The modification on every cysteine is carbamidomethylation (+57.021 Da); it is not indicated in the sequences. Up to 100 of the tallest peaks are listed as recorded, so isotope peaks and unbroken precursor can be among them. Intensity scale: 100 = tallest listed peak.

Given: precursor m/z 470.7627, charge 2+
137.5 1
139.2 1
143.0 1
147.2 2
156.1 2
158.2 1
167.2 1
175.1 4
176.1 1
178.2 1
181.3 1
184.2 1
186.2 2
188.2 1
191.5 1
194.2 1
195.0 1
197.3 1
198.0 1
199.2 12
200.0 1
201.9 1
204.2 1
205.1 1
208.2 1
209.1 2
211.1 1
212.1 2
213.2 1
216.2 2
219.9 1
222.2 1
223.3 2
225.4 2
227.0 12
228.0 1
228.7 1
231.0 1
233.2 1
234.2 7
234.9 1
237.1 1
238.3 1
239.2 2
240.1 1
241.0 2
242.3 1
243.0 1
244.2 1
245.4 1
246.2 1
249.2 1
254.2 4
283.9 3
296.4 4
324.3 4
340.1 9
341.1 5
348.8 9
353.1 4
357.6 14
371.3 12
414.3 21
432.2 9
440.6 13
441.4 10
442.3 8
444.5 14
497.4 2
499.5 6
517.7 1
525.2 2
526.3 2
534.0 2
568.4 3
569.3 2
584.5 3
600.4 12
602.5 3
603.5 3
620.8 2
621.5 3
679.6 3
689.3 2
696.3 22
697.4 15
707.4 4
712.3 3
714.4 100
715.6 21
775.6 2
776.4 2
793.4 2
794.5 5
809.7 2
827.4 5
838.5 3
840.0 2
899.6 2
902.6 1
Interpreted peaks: y1 147.2; a2 199.2; y2-H2O 216.2; y2 234.2; b3-NH3 324.3; y6-H2O 2+ 348.8; y6 2+ 357.6; y3 371.3; y7 2+ or a4 414.3; b4 442.3; y5 600.4; y6-H2O 696.3; b6 707.4; y6 714.4; b7 794.5; y7 827.4
Assignment: IINTQHSK
Reliability: 99%
Molecular formula: C40H69N13O13 | Theoretical neutral mass: 939.5138 Da | Error: -3.1 ppm | Share of listed intensity explained: 52% | Cleavages seen: 7 of 7 | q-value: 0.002 | Stretches of unproven order: none

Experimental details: Sample: Bacillus subtilis subsp. subtilis str. 168. FLAG-tagged protein pulled down with anti-FLAG M2 beads from LB-grown cells, SDS-PAGE, in-gel trypsin digestion, C18 cleanup; Easy-nLC 1200, 50 cm C18 column, 60 min gradient, Q Exactive Plus, HCD, label-free. Experimental condition: strain: 168; material: cells; medium: LB; extract: anti-FLAG affinity pull-down, in-gel tryptic digest. Digestion protease: trypsin. MS/MS acquired on Q Exactive Plus. MS2 resolution: low (0.5 m/z tolerance).